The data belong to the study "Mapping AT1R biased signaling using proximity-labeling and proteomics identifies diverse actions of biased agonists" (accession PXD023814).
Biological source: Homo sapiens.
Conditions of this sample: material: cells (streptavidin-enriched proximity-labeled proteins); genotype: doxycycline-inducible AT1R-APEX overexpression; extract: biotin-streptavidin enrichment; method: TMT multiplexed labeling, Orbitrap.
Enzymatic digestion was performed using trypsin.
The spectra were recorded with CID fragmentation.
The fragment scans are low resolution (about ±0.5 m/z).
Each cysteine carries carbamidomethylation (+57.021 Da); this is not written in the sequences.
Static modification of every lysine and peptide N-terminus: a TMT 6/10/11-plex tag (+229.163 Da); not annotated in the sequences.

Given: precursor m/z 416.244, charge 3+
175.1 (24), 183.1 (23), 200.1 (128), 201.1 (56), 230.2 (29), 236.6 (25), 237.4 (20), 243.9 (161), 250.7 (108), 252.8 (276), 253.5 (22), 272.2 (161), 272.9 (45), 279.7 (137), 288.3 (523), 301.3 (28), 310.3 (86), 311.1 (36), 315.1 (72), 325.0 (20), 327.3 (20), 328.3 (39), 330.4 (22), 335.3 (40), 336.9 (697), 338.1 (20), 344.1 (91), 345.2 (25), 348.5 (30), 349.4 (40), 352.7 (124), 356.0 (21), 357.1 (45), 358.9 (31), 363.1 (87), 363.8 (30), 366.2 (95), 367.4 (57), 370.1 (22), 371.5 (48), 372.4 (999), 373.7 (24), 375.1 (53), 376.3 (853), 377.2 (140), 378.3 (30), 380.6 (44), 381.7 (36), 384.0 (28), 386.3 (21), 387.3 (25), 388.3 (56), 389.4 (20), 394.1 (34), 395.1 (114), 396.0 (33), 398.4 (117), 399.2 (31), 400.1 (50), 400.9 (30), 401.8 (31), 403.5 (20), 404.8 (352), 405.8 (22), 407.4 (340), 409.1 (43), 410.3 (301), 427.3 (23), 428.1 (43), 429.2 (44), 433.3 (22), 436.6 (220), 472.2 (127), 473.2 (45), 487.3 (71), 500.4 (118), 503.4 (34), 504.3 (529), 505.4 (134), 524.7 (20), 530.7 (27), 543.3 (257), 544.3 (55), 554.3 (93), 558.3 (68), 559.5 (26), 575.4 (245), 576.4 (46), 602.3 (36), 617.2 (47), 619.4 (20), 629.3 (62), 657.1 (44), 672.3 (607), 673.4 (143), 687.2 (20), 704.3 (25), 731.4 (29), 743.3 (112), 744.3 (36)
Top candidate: NQAEAQK
Match probability: 99%
Alternative assignments: -
Modified residues: only the fixed ones | Monoisotopic mass: 1245.7083 Da | Backbone bonds with an ion: 6 of 6 | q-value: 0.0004 | Protein's organism: Homo sapiens | Neutral mass: 1245.710 Da | Residues whose order the peaks leave open: none
Annotation:
  376.3 y1
  504.3 y2
  252.8 y2++
  575.4 y3
  288.3 y3++
  352.7 y4++
  344.1 b1
  472.2 b2
  543.3 b3
  672.3 b4
  336.9 b4++
  743.3 b5
  372.4 b5++
  436.6 b6++
  410.3 precursor-H2O+++
  377.2 y1 13C
  473.2 b2 13C
  505.4 y2 13C
  544.3 b3 13C
  576.4 y3 13C
  673.4 b4 13C
  744.3 b5 13C